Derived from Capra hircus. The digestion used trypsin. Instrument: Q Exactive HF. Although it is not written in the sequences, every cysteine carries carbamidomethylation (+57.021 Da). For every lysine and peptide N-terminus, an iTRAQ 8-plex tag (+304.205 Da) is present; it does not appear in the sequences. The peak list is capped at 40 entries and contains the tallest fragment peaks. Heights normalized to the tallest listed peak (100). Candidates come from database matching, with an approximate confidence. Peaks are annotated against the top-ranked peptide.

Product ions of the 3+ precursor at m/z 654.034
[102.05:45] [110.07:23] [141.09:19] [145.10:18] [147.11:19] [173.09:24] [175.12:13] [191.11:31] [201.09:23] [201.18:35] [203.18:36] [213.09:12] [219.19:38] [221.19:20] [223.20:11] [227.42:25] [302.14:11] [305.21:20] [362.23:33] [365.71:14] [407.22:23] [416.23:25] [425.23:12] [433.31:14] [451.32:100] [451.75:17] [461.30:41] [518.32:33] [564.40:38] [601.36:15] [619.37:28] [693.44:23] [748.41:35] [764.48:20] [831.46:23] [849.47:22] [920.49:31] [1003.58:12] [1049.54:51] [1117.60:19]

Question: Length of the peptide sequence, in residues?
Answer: 13 residues.

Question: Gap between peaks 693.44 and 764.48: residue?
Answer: It works out to 71.04, which fits alanine (A) (residue mass 71.04).

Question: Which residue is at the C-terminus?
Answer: K, lysine.

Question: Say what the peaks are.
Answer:
  451.32 y1 +K
  564.40 y2 +L
  693.44 y3 +E
  764.48 y4 +A
  362.23 b1 +G
  461.30 b2 +V
  518.32 b3 +G
  619.37 b4 +T
  748.41 b5 +E
  849.47 b6 +T
  920.49 b7 +A
  1049.54 b8 +E
  601.36 b4-H2O
  831.46 b6-H2O
  433.31 a2
  173.09 int(TA)
  201.09 int(AE)
  102.05 E immonium

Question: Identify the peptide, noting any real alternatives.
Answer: GVGTETAEFAELK (99%)

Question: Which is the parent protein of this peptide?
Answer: CAP-Gly domain containing linker protein 1 (CLIP1, A0A452FNK4), residues 638 to 650; number of other genes with the same peptide: 9.

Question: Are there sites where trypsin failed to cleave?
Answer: Missed sites: 0.

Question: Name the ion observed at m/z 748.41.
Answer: The peak at m/z 748.41 is the ion b5, which here means the first 5 residues (GVGTE), charge 1+.

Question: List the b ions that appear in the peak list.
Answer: b1, b2, b3, b4, b5, b6, b7 and b8.